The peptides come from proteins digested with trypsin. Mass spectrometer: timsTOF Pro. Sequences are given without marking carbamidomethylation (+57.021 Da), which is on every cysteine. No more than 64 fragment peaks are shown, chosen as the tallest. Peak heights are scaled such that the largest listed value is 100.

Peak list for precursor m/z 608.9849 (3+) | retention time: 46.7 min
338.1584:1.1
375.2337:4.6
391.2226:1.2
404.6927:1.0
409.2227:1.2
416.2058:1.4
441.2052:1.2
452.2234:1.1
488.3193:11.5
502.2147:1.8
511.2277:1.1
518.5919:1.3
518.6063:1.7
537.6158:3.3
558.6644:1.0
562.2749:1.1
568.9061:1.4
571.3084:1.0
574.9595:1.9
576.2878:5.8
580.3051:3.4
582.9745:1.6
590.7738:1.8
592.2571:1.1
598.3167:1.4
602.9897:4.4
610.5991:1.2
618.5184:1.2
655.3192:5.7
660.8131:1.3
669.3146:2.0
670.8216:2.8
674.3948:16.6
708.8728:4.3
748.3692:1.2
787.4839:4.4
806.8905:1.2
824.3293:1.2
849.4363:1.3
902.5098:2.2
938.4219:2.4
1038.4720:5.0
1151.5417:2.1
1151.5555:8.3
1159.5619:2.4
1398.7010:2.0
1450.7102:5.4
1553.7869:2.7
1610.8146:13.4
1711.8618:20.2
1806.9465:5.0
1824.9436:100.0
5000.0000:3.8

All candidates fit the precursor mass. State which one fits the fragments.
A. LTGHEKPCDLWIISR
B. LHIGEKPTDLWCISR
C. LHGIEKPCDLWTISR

A = LTGHEKPCDLWIISR. Count of matched b and y ions: 16 for A, 3 for B and 3 for C.

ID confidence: near certain, 99%
Peak annotations:
  375.2337 y3
  409.2227 b4
  452.2234 internal GHEK
  488.3193 y4
  511.2277 b9-NH3^2
  518.6063 y12^3
  576.2878 b10^2
  580.3051 y9^2
  602.9897 parent-H2O^3
  660.8131 b11-NH3^2
  669.3146 b11^2
  674.3948 y5
  708.8728 y11^2
  787.4839 y6
  902.5098 y7
  1038.4720 b9
  1151.5555 b10
  1398.7010 y11-H2O
  1450.7102 b12
  1553.7869 y12
  1610.8146 y13
  1711.8618 y14
  1824.9436 parent